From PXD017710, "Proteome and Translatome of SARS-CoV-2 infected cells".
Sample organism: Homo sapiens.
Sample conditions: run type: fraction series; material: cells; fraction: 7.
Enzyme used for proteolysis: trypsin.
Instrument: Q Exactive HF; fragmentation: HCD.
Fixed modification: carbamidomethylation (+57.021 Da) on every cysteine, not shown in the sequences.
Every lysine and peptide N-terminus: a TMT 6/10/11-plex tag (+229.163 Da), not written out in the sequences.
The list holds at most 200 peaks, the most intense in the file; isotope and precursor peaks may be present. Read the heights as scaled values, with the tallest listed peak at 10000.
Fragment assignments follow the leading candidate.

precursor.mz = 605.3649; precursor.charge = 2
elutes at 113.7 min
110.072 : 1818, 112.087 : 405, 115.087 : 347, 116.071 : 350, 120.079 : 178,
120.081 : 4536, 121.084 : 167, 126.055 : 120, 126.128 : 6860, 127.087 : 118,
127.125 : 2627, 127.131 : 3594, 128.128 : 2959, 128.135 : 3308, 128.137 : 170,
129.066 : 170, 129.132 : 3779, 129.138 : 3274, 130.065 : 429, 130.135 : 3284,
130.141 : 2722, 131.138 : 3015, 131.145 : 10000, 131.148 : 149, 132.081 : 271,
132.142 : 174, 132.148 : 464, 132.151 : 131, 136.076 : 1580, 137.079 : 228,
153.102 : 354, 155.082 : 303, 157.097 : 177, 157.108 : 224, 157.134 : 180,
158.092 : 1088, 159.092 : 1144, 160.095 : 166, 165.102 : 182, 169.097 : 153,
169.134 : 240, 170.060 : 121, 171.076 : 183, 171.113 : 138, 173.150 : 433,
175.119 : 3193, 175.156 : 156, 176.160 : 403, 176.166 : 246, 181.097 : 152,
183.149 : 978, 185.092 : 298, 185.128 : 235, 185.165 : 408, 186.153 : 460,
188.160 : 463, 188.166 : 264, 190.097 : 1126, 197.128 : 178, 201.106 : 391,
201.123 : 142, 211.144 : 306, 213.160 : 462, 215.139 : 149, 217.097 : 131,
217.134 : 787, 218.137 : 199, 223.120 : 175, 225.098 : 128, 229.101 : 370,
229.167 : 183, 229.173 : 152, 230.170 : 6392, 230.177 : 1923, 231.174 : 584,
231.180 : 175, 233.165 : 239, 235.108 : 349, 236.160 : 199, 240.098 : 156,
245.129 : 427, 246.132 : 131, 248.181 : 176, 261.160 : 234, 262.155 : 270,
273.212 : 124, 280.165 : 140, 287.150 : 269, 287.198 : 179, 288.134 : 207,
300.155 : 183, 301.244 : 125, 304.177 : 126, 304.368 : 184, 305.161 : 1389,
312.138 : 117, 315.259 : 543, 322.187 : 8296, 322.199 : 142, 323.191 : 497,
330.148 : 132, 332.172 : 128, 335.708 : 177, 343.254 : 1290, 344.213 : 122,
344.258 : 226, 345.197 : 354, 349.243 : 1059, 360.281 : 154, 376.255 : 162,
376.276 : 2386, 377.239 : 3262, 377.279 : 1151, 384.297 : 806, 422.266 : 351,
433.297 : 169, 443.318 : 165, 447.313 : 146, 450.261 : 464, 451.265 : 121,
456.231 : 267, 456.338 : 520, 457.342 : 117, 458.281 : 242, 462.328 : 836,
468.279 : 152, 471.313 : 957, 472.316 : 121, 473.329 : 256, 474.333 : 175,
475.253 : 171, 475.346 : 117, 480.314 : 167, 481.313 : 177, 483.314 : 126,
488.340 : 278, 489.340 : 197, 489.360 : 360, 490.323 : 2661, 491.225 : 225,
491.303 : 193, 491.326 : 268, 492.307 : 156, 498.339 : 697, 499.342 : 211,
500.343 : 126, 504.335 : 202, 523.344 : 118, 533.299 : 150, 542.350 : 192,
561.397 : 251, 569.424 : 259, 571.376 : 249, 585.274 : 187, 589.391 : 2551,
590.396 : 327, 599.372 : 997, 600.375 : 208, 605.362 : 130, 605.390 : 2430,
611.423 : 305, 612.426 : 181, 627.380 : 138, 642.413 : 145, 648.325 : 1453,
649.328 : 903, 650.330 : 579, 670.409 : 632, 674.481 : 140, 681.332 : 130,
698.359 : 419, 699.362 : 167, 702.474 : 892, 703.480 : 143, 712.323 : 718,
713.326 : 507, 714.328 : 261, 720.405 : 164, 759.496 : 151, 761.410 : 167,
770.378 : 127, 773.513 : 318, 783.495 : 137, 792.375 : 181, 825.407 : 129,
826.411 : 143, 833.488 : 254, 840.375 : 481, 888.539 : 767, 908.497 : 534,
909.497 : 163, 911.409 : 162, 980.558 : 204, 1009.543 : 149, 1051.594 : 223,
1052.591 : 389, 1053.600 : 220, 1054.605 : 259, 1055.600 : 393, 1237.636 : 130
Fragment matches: immonium R-NH3 (112.09) | immonium F (120.08) | immonium F+i (121.08) | reporter (126.13) | reporter (127.13) | reporter (127.13) | reporter (128.13) | reporter (128.14) | reporter (128.14) | reporter (129.13) | reporter (129.14) | reporter (130.14) | reporter (130.14) | reporter (131.14) | reporter (131.15) | reporter (131.15) | y1-H2O (157.11) | internal-IA-CO (157.13) | y1-NH3 (158.09) | y1 (175.12) | internal-IA (185.13) | internal-IV-CO (185.17) | internal-IV (213.16) | whole tag (230.17) | whole tag+i (231.17) | internal-IAD (300.16) | y2-H2O (304.18) | y2-NH3 (305.16) | y2 (322.19) | y2+i (323.19) | a1 (349.24) | b1 (377.24) | a2 (462.33) | b2 (490.32) | y4-NH3 (491.23) | b2+i (491.33) | a3 (561.40) | b3-H2O (571.38) | b3 (589.39) | b3+i (590.40) | precursor^2 (605.36) | a4 (674.48) | b4 (702.47) | b4+i (703.48) | y6 (720.41) | b5 (773.51) | y7 (833.49) | b6 (888.54)
Shortlist: {"FIVIADFR": "99%"}
Intensity explained: 62% | Protein: Ribose-5-phosphate isomerase (RPIA, P49247) | Species: Homo sapiens | Order not shown by the fragments: none